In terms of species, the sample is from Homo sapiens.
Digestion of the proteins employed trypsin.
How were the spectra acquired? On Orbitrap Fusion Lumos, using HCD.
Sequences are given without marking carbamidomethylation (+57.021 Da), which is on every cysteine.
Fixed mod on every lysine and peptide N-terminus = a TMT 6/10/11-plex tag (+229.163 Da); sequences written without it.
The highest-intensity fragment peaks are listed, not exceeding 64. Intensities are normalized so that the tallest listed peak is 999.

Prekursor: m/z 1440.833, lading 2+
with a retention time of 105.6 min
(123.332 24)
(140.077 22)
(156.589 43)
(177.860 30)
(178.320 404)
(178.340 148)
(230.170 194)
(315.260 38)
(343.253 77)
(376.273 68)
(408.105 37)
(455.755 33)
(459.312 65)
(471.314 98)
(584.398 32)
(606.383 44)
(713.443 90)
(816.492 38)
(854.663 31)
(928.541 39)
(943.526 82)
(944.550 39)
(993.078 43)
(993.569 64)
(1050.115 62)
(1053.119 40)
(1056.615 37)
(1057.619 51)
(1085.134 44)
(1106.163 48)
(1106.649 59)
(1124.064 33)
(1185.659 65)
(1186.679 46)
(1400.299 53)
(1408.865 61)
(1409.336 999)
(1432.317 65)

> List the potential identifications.
LQLETEIEALKEELLFM(ox)K
Conf.: secure
Lower-ranked matches: nothing close

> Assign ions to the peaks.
{"intact tag": 230.170, "a1": 315.260, "b1": 343.253, "y1": 376.273, "y2-CH4SO": 459.312, "b2": 471.314, "b3": 584.398, "y3-CH4SO": 606.383, "b4": 713.443, "b12++": 928.541, "b6": 943.526, "b13++": 993.078, "b7": 1056.615, "b15++": 1106.163, "b8": 1185.659, "parent-NH3++": 1432.317}

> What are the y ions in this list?
y1.

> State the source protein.
Keratin, type I cytoskeletal 18 (KRT18, P05783), residues 197 to 214.

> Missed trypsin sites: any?
missed=1; after K11.